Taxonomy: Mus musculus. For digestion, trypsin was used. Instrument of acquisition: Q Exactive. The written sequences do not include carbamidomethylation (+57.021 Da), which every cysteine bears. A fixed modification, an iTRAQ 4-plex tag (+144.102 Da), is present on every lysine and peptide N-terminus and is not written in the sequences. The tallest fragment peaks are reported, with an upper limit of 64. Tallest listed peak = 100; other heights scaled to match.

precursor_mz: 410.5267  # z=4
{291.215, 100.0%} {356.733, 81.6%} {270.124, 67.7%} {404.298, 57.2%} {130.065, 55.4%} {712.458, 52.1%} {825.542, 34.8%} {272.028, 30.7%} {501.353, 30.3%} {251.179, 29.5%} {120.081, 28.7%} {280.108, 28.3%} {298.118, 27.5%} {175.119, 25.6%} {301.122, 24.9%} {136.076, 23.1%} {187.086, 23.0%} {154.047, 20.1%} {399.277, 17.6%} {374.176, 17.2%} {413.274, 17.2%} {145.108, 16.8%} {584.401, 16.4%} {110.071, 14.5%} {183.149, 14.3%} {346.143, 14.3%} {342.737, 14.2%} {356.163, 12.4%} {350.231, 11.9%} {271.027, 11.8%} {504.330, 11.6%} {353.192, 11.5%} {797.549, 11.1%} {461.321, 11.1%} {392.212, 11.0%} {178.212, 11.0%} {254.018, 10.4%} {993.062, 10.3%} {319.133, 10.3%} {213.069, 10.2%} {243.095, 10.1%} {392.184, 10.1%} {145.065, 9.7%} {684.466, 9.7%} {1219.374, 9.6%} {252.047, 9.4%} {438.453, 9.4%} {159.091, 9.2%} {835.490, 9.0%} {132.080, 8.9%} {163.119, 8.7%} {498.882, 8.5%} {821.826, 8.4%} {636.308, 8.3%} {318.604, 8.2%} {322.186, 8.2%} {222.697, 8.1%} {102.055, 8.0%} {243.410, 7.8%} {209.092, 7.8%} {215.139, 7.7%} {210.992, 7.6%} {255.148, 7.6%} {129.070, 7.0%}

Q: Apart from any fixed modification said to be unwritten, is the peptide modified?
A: No, nothing to report.

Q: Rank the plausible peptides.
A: RVLAQLISLPIK 99%

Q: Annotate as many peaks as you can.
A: tag ion at 145.108 | y(3)++ at 251.179 | y(1) at 291.215 | b(5)++ at 356.733 | y(2) at 404.298 | b(6)++ at 413.274 | y(3) at 501.353 | b(8)-H2O++ at 504.330 | b(4) at 584.401 | a(5) at 684.466 | b(5) at 712.458 | a(6) at 797.549 | b(6) at 825.542

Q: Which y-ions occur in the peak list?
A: y1, y2 and y3.

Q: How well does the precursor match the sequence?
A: Against the calculated m/z of 410.5273, the error is -1.4 ppm.

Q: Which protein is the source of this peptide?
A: Fibrous sheath-interacting protein 2 (Fsip2, A2ARZ3), residues 4160 to 4171.

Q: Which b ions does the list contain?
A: b4, b5 and b6.